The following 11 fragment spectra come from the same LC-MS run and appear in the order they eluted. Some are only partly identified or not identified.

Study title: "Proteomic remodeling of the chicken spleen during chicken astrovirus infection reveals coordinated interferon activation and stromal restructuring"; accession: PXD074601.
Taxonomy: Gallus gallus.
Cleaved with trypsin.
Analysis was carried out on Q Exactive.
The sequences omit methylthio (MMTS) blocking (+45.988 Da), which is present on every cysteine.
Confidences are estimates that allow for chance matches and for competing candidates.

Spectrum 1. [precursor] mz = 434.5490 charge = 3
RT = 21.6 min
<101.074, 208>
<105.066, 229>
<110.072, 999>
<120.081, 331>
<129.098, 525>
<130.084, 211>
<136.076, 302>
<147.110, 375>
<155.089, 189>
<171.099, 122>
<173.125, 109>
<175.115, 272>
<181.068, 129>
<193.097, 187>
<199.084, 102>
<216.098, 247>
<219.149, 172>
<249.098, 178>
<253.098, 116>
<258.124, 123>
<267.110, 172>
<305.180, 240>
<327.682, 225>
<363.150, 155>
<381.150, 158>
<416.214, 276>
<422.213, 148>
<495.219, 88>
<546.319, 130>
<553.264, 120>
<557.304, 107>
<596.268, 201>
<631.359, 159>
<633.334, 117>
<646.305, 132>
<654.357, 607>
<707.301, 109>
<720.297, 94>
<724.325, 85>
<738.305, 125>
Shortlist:
- LEHDSSSLQSAK, very likely
Modifications: none; Share of listed intensity explained: 28%; Bond coverage: 4 of 11; Neutral mass: 1300.625 Da
Fragment assignments:
imm H: 110.072
y1: 147.110
y4-17: 416.214
y3: 305.180
y1-17: 130.084
y5: 546.319
b7-18: 738.305
b4: 495.219

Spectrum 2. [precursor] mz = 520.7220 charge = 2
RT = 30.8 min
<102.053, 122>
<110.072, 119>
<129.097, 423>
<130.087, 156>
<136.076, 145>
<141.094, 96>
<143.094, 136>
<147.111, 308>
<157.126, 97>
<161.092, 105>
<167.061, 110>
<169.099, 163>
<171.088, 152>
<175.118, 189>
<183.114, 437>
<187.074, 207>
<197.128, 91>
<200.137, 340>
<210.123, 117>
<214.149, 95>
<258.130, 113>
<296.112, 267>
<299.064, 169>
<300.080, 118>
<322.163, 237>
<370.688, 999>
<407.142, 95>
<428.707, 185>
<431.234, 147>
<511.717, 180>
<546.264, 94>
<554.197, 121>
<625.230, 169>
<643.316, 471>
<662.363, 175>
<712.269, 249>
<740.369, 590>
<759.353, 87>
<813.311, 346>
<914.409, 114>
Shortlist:
- QVTSAEECK, near certain
Modifications: only the fixed ones; Share of listed intensity explained: 27%; Bond coverage: 6 of 8; Neutral mass: 1039.429 Da
Fragment assignments:
y7: 813.311
a2: 200.137
y1: 147.111
y2: 296.112
y6: 712.269
precursor-18(2+): 511.717
y5: 625.230
y1-17: 130.087
y4: 554.197
b2-18: 210.123
y3-18: 407.142

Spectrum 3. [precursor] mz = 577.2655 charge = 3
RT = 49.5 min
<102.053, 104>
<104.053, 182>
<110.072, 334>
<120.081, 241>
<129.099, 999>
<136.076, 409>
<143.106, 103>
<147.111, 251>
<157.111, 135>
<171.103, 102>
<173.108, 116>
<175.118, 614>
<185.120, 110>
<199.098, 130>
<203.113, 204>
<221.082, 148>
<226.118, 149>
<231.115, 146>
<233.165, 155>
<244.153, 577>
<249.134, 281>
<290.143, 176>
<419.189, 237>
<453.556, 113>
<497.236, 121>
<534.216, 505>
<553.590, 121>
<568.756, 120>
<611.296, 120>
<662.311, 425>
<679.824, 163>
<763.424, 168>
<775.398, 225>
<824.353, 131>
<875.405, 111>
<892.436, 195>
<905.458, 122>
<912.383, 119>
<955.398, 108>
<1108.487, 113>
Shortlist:
- AGNEHLDSMLKDEDR, near certain
Modifications: none; Share of listed intensity explained: 40%; Bond coverage: 12 of 14; Neutral mass: 1728.775 Da
Fragment assignments:
y1: 175.118
y4: 534.216
y5: 662.311
imm H: 110.072
y3: 419.189
y6: 775.398
imm M: 104.053
y2: 290.143
y11(2+): 679.824
b8: 824.353
y8(2+): 497.236
y14(3+): 553.590
y10(2+): 611.296
y9: 1108.487
b9: 955.398

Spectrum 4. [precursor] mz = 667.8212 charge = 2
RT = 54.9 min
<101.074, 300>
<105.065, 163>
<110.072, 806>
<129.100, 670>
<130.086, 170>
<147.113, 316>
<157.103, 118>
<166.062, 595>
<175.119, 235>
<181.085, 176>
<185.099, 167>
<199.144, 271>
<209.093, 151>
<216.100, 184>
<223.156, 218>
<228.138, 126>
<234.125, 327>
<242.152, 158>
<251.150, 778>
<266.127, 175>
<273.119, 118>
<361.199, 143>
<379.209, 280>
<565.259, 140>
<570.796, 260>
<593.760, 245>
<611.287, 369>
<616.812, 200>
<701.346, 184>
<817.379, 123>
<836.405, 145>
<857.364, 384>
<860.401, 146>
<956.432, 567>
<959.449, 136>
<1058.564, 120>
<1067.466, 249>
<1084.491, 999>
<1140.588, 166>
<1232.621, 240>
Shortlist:
- IHQVYEMMQR, near certain
Modifications: none; Share of listed intensity explained: 44%; Bond coverage: 5 of 9; Neutral mass: 1333.628 Da
Fragment assignments:
y8: 1084.491
imm H: 110.072
b2: 251.150
y7: 956.432
y6: 857.364
b3: 379.209
y8-17: 1067.466
y1: 175.119
a2: 223.156
int HQ: 266.127
b3-18: 361.199
y4: 565.259

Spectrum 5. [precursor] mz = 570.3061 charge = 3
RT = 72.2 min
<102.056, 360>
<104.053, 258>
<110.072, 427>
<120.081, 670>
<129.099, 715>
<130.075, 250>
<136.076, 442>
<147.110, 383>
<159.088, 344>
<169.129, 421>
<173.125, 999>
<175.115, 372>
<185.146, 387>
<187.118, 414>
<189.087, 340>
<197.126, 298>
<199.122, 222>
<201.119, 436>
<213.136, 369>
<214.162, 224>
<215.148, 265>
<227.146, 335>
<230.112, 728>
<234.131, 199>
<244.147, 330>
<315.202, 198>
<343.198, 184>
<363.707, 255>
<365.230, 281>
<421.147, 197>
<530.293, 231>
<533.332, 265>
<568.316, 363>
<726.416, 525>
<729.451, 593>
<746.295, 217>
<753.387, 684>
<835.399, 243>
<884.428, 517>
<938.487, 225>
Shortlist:
- AELRPADMVPVSQAPK, very likely
Modifications: none; Share of listed intensity explained: 20%; Bond coverage: 5 of 15; Neutral mass: 1707.896 Da
Fragment assignments:
b7: 753.387
y7: 726.416
b8: 884.428
imm E: 102.056
imm M: 104.053
y7(2+): 363.707
y5: 530.293
y3: 315.202

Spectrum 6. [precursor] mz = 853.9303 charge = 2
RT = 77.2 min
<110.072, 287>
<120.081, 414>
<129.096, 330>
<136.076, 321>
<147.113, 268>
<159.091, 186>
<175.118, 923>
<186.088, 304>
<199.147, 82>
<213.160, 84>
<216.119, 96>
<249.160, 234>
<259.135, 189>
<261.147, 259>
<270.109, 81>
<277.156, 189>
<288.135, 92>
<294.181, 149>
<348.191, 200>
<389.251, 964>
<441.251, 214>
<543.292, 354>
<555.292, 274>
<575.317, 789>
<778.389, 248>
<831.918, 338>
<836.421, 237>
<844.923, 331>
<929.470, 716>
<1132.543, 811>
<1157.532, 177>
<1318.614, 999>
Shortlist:
- LFTMERPAADADLTR, very likely
Modifications: none; Share of listed intensity explained: 59%; Bond coverage: 5 of 14; Neutral mass: 1705.846 Da
Fragment assignments:
b12: 1318.614
y3: 389.251
y1: 175.118
b10: 1132.543
y5: 575.317
y9: 929.470
imm F: 120.081
y10(2+): 543.292
precursor-18(2+): 844.923
b6: 778.389

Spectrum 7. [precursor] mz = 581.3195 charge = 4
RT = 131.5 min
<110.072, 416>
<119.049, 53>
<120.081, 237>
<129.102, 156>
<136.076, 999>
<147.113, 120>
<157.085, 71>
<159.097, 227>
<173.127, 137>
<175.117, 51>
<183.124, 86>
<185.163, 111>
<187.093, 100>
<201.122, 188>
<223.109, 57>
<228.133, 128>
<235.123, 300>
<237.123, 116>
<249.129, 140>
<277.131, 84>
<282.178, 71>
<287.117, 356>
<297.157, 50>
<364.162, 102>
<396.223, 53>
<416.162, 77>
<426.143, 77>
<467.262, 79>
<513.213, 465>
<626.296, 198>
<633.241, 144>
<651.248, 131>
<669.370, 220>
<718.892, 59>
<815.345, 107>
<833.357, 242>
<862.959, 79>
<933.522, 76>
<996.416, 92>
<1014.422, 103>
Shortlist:
- ISVAGVASSNVGYLAHAIHQVTK, very likely
Modifications: none; Share of listed intensity explained: 42%; Bond coverage: 6 of 22; Neutral mass: 2321.249 Da
Fragment assignments:
imm Y: 136.076
imm H: 110.072
y12(2+): 669.370
b2: 201.122
y1-18: 129.102
a2: 173.127
int VAG: 228.133
y1: 147.113
y8(2+): 467.262
y16(2+): 862.959
y8: 933.522
b3-18: 282.178
y13(2+): 718.892

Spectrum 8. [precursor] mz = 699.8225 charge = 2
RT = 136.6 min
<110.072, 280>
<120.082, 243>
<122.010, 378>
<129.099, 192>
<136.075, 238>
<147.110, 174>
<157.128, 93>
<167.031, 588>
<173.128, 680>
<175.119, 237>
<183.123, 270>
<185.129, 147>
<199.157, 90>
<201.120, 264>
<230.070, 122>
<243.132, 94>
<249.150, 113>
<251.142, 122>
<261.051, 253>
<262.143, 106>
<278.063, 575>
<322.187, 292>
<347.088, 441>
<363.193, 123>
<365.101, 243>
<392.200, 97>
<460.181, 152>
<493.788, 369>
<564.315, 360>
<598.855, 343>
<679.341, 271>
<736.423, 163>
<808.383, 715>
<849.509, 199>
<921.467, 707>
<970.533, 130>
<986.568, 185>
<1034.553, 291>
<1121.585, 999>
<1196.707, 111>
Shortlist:
- CQSLIEDLEFR, near certain
Modifications: only the fixed ones; Share of listed intensity explained: 49%; Bond coverage: 8 of 10; Neutral mass: 1397.630 Da
Fragment assignments:
y9: 1121.585
y6: 808.383
y7: 921.467
b2: 278.063
b3-18: 347.088
a1: 122.010
y4: 564.315
y2: 322.187
y8: 1034.553
y5: 679.341
imm F: 120.082
y1: 175.119
int IE: 243.132

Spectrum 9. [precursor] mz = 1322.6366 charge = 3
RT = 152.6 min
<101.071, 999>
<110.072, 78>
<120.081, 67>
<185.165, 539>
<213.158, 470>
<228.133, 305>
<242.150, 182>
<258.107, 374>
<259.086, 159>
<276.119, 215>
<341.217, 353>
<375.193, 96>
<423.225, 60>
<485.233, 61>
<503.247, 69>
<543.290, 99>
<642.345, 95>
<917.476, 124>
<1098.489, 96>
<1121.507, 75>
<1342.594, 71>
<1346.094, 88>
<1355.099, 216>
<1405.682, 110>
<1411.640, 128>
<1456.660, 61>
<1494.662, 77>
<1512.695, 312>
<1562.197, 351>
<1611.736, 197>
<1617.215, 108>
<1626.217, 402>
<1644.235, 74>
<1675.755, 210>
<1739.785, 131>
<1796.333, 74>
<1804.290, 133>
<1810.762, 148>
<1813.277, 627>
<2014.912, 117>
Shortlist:
- VLQPELTATNIEWIHGCPPPYHTFEEPAFVQVQE, toss-up
Neutral mass: 3964.888 Da
Fragment assignments:
imm Q: 101.071
a2: 185.165
b2: 213.158
y2-18: 258.107
b3: 341.217
y2: 276.119
y8: 917.476
y12-18: 1405.682
int PAFVQ: 543.290
y3: 375.193
imm H: 110.072
b31(2+): 1796.333
y4: 503.247
imm F: 120.081
y4-18: 485.233

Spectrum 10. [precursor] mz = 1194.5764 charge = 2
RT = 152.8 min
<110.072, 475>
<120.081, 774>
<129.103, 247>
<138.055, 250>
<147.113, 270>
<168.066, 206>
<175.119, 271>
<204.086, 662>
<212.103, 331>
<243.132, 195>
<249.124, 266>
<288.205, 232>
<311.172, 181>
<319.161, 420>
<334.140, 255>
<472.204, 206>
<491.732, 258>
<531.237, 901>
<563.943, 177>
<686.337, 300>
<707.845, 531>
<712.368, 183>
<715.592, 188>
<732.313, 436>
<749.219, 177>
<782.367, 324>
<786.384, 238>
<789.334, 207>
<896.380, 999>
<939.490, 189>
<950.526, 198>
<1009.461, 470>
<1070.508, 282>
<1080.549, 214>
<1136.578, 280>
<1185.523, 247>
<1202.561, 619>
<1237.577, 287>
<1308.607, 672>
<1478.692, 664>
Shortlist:
- LNEDPNVQGLALDLPESLCSSK, very likely
Modifications: only the fixed ones; Share of listed intensity explained: 27%; Bond coverage: 7 of 21; Neutral mass: 2387.138 Da
Fragment assignments:
y8: 896.380
y12: 1308.607
y9: 1009.461
b7: 782.367
y11: 1237.577
y1: 147.113
y1-18: 129.103
b10: 1080.549
b4: 472.204
int PNV: 311.172

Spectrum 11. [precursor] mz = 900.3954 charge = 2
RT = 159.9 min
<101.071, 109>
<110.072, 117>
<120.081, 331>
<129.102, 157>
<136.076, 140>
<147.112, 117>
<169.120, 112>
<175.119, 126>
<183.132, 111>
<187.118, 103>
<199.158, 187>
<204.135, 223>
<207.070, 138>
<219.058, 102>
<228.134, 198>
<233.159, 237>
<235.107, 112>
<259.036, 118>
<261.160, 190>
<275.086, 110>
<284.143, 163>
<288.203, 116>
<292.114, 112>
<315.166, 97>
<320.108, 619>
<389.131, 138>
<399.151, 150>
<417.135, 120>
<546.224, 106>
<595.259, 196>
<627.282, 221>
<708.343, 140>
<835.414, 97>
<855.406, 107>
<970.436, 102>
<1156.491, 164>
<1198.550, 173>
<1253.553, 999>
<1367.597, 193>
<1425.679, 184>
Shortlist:
- CGILNPGEDFLCLEGK, near certain
Modifications: only the fixed ones; Share of listed intensity explained: 60%; Bond coverage: 10 of 15; Neutral mass: 1798.776 Da
Fragment assignments:
y11: 1253.553
b3: 320.108
imm F: 120.081
y2: 204.135
y11(2+): 627.282
int LN: 228.134
y5: 595.259
y12: 1367.597
int FL: 261.160
y10: 1156.491
y1-18: 129.102
int PGED: 399.151
y6: 708.343
y1: 147.112
a3: 292.114
y7: 855.406
y8: 970.436
y3-18: 315.166